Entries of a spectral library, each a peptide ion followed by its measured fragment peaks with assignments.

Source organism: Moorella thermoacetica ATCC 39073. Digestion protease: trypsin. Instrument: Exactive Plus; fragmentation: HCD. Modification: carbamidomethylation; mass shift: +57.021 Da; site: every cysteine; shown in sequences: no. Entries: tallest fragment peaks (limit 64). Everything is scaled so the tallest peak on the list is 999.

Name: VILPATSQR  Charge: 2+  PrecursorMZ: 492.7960
69.849 52
70.029 34
70.066 355 imm. P
72.081 353 imm. V
73.262 33
74.061 47 imm. T
84.045 115 imm. Q-NH3
84.081 158
86.097 999 imm. L/I
87.056 119
101.071 71 imm. Q
102.055 69
110.072 347
112.087 46 imm. R-NH3
115.087 47
120.081 171
129.102 196
130.086 64
136.075 99
141.066 44
141.102 85 internal-PA-CO
143.118 49
147.113 89
157.133 68
158.092 35 y1-NH3
169.097 77 internal-PA
175.119 240 y1
181.108 98
183.149 38
185.130 37
185.165 655 a2
186.088 126
186.124 196
209.103 118
213.160 788 b2
214.118 45
229.129 33
231.113 179
249.123 134
257.124 67
259.108 53
271.175 68
297.151 65
317.192 35
321.171 99 y6-H2O 2+
330.177 524 y6 2+
337.148 40
348.122 51
386.718 58 y7 2+
400.230 94
446.235 42
496.242 45
517.272 119
562.293 133 y5
593.295 161
616.340 141
642.318 34 y6-NH3
659.346 793 y6
687.377 234
707.339 37
771.450 63
772.430 203 y7
776.440 77
847.476 60
Probability: 99%

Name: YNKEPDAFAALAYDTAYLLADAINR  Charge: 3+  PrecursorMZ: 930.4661
207.112 67 internal-AY-CO
213.086 99 internal-PD
217.081 43 internal-DT
219.112 61 internal-AF
226.118 48
235.107 63 internal-AY
249.159 52 internal-YL-CO
256.163 76 internal-AAL
272.135 77 y2-NH3
277.153 42 internal-YL
278.113 75 b2
279.095 46 internal-YD
284.123 140 internal-PDA
289.161 162 y2
290.147 65 internal-AFA
327.202 41 internal-AALA
350.134 51 internal-AYD
362.133 66 internal-YDT-H2O
380.144 54 internal-YDT
389.180 41 b3-NH3
402.244 111 y3
403.194 43
406.208 56 b3
431.188 67 internal-PDAF
433.169 62
451.181 72 internal-AYDT
463.218 41 internal-LAYD
473.282 655 y4
502.226 74 internal-PDAFA
504.206 39
517.240 44 b4-H2O
518.738 102 b9 2+
535.250 185 b4
540.261 53
554.256 140 b10 2+
573.265 118 internal-PDAFAA
588.308 521 y5
610.798 69 b11 2+
613.264 39
659.344 933 y6
686.351 79
688.323 39
757.374 57
772.428 999 y7
798.366 43
818.365 92 b7
830.399 55
873.401 46
885.512 654 y8
889.403 45
944.441 49
965.434 77 b8
1036.469 129 b9
1048.575 797 y9
1107.507 222 b10
1119.613 308 y10
1220.650 301 y11
1222.641 49
1291.628 130 b12
1317.671 51 y12-H2O
1335.686 311 y12
1480.734 45 y13-H2O
1498.747 304 y13
1569.781 184 y14
Probability: 99%